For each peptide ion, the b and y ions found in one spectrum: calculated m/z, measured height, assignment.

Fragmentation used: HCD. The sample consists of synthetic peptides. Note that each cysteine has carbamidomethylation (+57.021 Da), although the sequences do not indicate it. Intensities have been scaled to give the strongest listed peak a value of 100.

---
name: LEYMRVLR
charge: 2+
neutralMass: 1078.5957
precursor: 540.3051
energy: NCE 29
peak_list:
- [175.119, 59, "y1"]
- [243.134, 40, "b2"]
- [288.203, 6, "y2"]
- [337.710, 3, "y5 2+"]
- [387.271, 9, "y3"]
- [396.707, 1, "b6 2+"]
- [406.197, 7, "b3"]
- [419.242, 100, "y6 2+"]
- [483.763, 8, "y7 2+"]
- [674.413, 2, "y5"]
- [693.339, 6, "b5"]
- [792.407, 9, "b6"]
- [837.476, 4, "y6"]
- [905.491, 36, "b7"]

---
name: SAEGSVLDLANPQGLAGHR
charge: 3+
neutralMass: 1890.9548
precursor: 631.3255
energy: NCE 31
peak_list:
- [159.076, 41, "b2"]
- [175.119, 10, "y1"]
- [288.119, 8, "b3"]
- [305.675, 1, "y6 2+"]
- [312.178, 3, "y2"]
- [345.140, 4, "b4"]
- [369.199, 11, "y3"]
- [369.704, 1, "y7 2+"]
- [418.230, 43, "y8 2+"]
- [432.173, 4, "b5"]
- [440.236, 18, "y4"]
- [475.252, 12, "y9 2+"]
- [510.770, 5, "y10 2+"]
- [531.241, 3, "b6"]
- [553.320, 7, "y5"]
- [567.312, 11, "y11 2+"]
- [610.342, 38, "y6"]
- [624.826, 13, "y12 2+"]
- [644.325, 2, "b7"]
- [730.902, 5, "y14 2+"]
- [738.401, 10, "y7"]
- [759.352, 5, "b8"]
- [774.418, 3, "y15 2+"]
- [802.929, 11, "y16 2+"]
- [835.453, 100, "y8"]
- [859.429, 1, "b18 2+"]
- [867.450, 7, "y17 2+"]
- [872.436, 2, "b9"]
- [902.969, 1, "y18 2+"]
- [943.473, 1, "b10"]
- [949.496, 34, "y9"]
- [1020.533, 24, "y10"]
- [1057.516, 1, "b11"]
- [1133.617, 8, "y11"]
- [1248.644, 11, "y12"]
- [1361.728, 5, "y13"]

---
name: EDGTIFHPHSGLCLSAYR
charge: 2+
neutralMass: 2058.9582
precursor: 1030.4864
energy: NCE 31
peak_list:
- [175.119, 4, "y1"]
- [403.146, 4, "b4"]
- [409.219, 3, "y3"]
- [516.230, 3, "b5"]
- [582.285, 3, "y10 2+"]
- [630.811, 10, "y11 2+"]
- [699.341, 5, "y12 2+"]
- [800.357, 22, "b7"]
- [908.452, 19, "y16 2+"]
- [1026.504, 16, "y9"]
- [1163.563, 13, "y10"]
- [1260.615, 100, "y11"]
- [1397.674, 12, "y12"]
- [1544.743, 4, "y13"]

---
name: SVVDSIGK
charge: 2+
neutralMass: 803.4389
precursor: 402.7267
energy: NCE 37
peak_list:
- [147.113, 15, "y1"]
- [187.108, 46, "b2"]
- [204.134, 100, "y2"]
- [317.218, 23, "y3"]
- [404.250, 36, "y4"]
- [519.277, 28, "y5"]
- [618.346, 35, "y6"]

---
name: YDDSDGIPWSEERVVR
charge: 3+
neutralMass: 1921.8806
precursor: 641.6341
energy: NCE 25
peak_list:
- [279.098, 28, "b2"]
- [394.124, 15, "b3"]
- [437.741, 1, "y7 2+"]
- [481.157, 3, "b4"]
- [579.307, 100, "y9 2+"]
- [596.183, 6, "b5"]
- [635.849, 6, "y10 2+"]
- [664.359, 50, "y11 2+"]
- [721.873, 32, "y12 2+"]
- [765.389, 39, "y13 2+"]
- [822.902, 99, "y14 2+"]
- [880.416, 54, "y15 2+"]

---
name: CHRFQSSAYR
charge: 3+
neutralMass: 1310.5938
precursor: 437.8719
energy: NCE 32
peak_list:
- [175.119, 100, "y1"]
- [227.603, 16, "b3 2+"]
- [298.097, 28, "b2"]
- [301.137, 13, "b4 2+"]
- [338.182, 34, "y2"]
- [356.175, 9, "y6 2+"]
- [365.166, 18, "b5 2+"]
- [408.682, 7, "b6 2+"]
- [409.219, 50, "y3"]
- [452.198, 7, "b7 2+"]
- [454.198, 19, "b3"]
- [496.251, 66, "y4"]
- [507.759, 90, "y8 2+"]
- [576.289, 88, "y9 2+"]
- [583.283, 84, "y5"]
- [601.266, 12, "b4"]
- [711.342, 9, "y6"]
- [729.325, 10, "b5"]
- [858.410, 14, "y7"]

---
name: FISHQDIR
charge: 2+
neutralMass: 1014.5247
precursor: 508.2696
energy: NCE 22
peak_list:
- [175.119, 3, "y1"]
- [261.160, 14, "b2"]
- [288.203, 100, "y2"]
- [334.677, 9, "y5 2+"]
- [348.192, 1, "b3"]
- [378.193, 50, "y6 2+"]
- [403.230, 4, "y3"]
- [434.735, 10, "y7 2+"]
- [485.251, 4, "b4"]
- [531.289, 7, "y4"]
- [613.309, 3, "b5"]
- [668.347, 11, "y5"]
- [728.336, 87, "b6"]
- [755.379, 55, "y6"]
- [841.420, 3, "b7"]

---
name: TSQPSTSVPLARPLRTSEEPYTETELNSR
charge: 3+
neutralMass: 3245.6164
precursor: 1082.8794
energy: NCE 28
peak_list:
- [175.119, 26, "y1"]
- [189.087, 7, "b2"]
- [489.278, 33, "y4"]
- [689.310, 7, "b7"]
- [719.368, 23, "y6"]
- [796.449, 7, "b15 2+"]
- [949.458, 9, "y8"]
- [955.010, 42, "b18 2+"]
- [1011.492, 33, "y17 2+"]
- [1019.532, 100, "b19 2+"]
- [1069.552, 13, "b11"]
- [1200.114, 8, "b22 2+"]
- [1209.575, 74, "y10"]
- [1225.654, 10, "b12"]
- [1230.130, 18, "y21 2+"]
- [1264.635, 20, "b23 2+"]
- [1315.159, 17, "b24 2+"]
- [1338.617, 21, "y11"]
- [1379.680, 30, "b25 2+"]
- [1436.222, 20, "b26 2+"]

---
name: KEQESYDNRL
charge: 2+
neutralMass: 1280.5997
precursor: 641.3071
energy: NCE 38
peak_list:
- [132.102, 1, "y1"]
- [258.145, 12, "b2"]
- [288.203, 5, "y2"]
- [340.672, 1, "y5 2+"]
- [386.203, 5, "b3"]
- [402.246, 100, "y3"]
- [515.246, 2, "b4"]
- [517.273, 18, "y4"]
- [575.760, 3, "b9 2+"]
- [602.278, 1, "b5"]
- [680.336, 15, "y5"]
- [767.368, 60, "y6"]
- [880.368, 8, "b7"]
- [896.411, 40, "y7"]
- [994.411, 2, "b8"]
- [1024.469, 60, "y8"]
- [1153.512, 63, "y9"]

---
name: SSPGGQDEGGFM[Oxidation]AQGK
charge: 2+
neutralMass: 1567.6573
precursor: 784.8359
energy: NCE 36
peak_list:
- [147.113, 17, "y1"]
- [175.071, 9, "b2"]
- [204.134, 100, "y2"]
- [329.146, 2, "b4"]
- [332.193, 42, "y3"]
- [403.230, 70, "y4"]
- [550.265, 28, "y5"]
- [697.334, 13, "y6"]
- [697.804, 85, "y14 2+"]
- [754.355, 22, "y7"]
- [811.377, 65, "y8"]
- [940.419, 39, "y9"]
- [1019.406, 2, "b11"]
- [1055.446, 43, "y10"]
- [1183.505, 5, "y11"]
- [1240.526, 13, "y12"]
- [1297.548, 22, "y13"]

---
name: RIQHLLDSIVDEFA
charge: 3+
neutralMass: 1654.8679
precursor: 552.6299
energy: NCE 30
peak_list:
- [237.123, 24, "y2"]
- [381.243, 7, "b6 2+"]
- [438.756, 12, "b7 2+"]
- [482.272, 48, "b8 2+"]
- [538.814, 28, "b9 2+"]
- [588.348, 20, "b10 2+"]
- [645.862, 100, "b11 2+"]
- [710.383, 27, "b12 2+"]
- [876.505, 7, "b7"]
- [1076.621, 7, "b9"]

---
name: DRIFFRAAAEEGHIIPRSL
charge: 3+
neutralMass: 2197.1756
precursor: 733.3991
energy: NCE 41
peak_list:
- [110.071, 100, "immonium H"]
- [132.102, 8, "y1"]
- [219.134, 3, "y2"]
- [272.135, 14, "b2"]
- [375.235, 3, "y3"]
- [385.219, 5, "b3"]
- [418.232, 7, "b6 2+"]
- [446.772, 2, "y8 2+"]
- [453.751, 2, "b7 2+"]
- [472.288, 50, "y4"]
- [532.288, 12, "b4"]
- [575.814, 4, "y10 2+"]
- [585.372, 39, "y5"]
- [589.309, 9, "b10 2+"]
- [653.831, 12, "b11 2+"]
- [679.356, 15, "b5"]
- [682.341, 29, "b12 2+"]
- [698.456, 30, "y6"]
- [750.871, 37, "b13 2+"]
- [807.413, 11, "b14 2+"]
- [835.515, 6, "y7"]
- [863.955, 4, "b15 2+"]
- [892.536, 12, "y8"]
- [907.489, 6, "y16 2+"]
- [964.031, 5, "y17 2+"]
- [1021.579, 5, "y9"]
- [1150.621, 3, "y10"]

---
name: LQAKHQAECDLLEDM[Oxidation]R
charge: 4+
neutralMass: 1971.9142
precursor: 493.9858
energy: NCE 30
peak_list:
- [175.119, 5, "y1"]
- [242.150, 15, "b2"]
- [313.187, 4, "b3"]
- [322.154, 19, "y2"]
- [340.158, 7, "y5 2+"]
- [356.175, 1, "b9 3+"]
- [389.222, 1, "b7 2+"]
- [394.517, 3, "b10 3+"]
- [437.181, 17, "y3"]
- [453.743, 8, "b8 2+"]
- [533.759, 7, "b9 2+"]
- [566.224, 65, "y4"]
- [591.272, 100, "b10 2+"]
- [647.814, 21, "b11 2+"]
- [679.308, 23, "y5"]
- [706.399, 2, "b6"]
- [777.437, 2, "b7"]
- [906.479, 3, "b8"]
- [1181.537, 1, "b10"]

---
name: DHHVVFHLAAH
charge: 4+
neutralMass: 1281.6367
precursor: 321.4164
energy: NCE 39
peak_list:
- [156.077, 100, "y1"]
- [195.580, 3, "b3 2+"]
- [227.114, 24, "y2"]
- [245.114, 1, "b4 2+"]
- [253.093, 25, "b2"]
- [274.651, 11, "y5 2+"]
- [298.151, 16, "y3"]
- [329.172, 1, "b8 3+"]
- [348.185, 2, "y6 2+"]
- [390.152, 26, "b3"]
- [411.235, 7, "y4"]
- [489.220, 7, "b4"]
- [548.294, 2, "y5"]
- [588.289, 2, "b5"]
- [695.362, 1, "y6"]
- [735.357, 1, "b6"]